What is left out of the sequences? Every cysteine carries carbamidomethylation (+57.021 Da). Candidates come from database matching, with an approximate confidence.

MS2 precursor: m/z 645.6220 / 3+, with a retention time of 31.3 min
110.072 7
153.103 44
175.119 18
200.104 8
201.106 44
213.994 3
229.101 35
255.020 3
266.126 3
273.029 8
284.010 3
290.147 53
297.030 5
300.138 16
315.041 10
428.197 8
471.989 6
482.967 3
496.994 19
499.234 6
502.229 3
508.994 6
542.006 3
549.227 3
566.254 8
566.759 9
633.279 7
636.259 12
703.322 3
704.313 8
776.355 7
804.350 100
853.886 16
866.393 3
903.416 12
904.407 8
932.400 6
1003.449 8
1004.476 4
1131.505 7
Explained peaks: 175.119 y1+ +R, 290.147 y2+ +D, 549.227 y5+ +SGD, 636.259 y6+ +S, 804.350 y8+ +PA, 932.400 y9+ +Q, 853.886 y16++, 229.101 b2+ +PM, 300.138 b3+ +A, 428.197 b4+ +Q, 499.234 b5+ +A, 703.322 b7+ +GF, 866.393 b8+ +Y, 1003.449 b9+ +H, 502.229 b9++, 1131.505 b10+ +Q, 566.254 b10++, 201.106 a2+, 200.104 internal-AQ, 266.126 internal-HQ, 110.072 H immonium, 566.759 b10++ iso1
Candidates:
1. PMAQAGFYHQPASSGDDR, 99%
Molecular formula: C82H119N25O28S
Precursor mass error: +3.3 ppm
Intensity explained: 71%
Cleavages seen: 12 of 17
Species: Homo sapiens
Measured neutral mass: 1933.844 Da
Residues whose order the peaks leave open: P1-M2, G6-F7, P11-A12, S14-D16

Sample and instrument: Material from Homo sapiens was analysed. Fragmentation technique: HCD.